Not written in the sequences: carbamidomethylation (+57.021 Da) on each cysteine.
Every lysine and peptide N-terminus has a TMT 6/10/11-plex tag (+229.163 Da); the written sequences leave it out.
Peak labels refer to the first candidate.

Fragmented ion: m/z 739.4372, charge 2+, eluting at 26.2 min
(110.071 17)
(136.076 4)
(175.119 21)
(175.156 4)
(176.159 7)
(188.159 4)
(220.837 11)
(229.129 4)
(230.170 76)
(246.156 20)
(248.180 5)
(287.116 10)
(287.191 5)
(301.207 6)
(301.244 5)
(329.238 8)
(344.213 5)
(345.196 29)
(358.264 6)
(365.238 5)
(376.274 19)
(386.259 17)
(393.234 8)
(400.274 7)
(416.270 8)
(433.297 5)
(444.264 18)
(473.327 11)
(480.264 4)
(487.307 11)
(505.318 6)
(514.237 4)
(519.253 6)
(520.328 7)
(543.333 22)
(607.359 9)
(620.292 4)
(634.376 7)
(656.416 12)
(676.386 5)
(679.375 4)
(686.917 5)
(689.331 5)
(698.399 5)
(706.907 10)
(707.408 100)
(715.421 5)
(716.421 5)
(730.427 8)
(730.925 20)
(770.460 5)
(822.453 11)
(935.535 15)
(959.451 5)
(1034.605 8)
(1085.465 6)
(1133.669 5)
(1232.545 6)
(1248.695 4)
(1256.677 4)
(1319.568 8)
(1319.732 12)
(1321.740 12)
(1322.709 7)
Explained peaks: cleaved tag = 230.170, b1 = 345.196, y1-H2O = 358.264, y1 = 376.274, a2 = 416.270, y2 = 433.297, b2 = 444.264, y3 = 520.328, b3 = 543.333, y4 = 607.359, b4 = 656.416, p-H2O²⁺ = 730.427, p-NH3²⁺ = 730.925, b5 = 770.460, y6 = 822.453, y7 = 935.535, y8 = 1034.605, y9 = 1133.669
Candidate sequences:
  DVVLNTSSGK (99%)
Precursor mass error: +3.0 ppm; Bonds covered: 9 of 9; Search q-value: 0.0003; Protein match: Thiamine thiazole synthase (thi4, A0A6P1ZGD2); Protein positions: 189-198; Peptide ends: one end was not made by the enzyme; Stretches of unproven order: none

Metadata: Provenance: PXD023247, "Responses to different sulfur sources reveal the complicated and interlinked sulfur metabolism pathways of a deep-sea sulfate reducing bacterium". Origin (species): Oceanidesulfovibrio marinus. Experimental condition: run type: fraction series; strain: CS1; material: cells. Protease used: trypsin. For these measurements the instrument was Q Exactive Plus and fragmentation was done by HCD.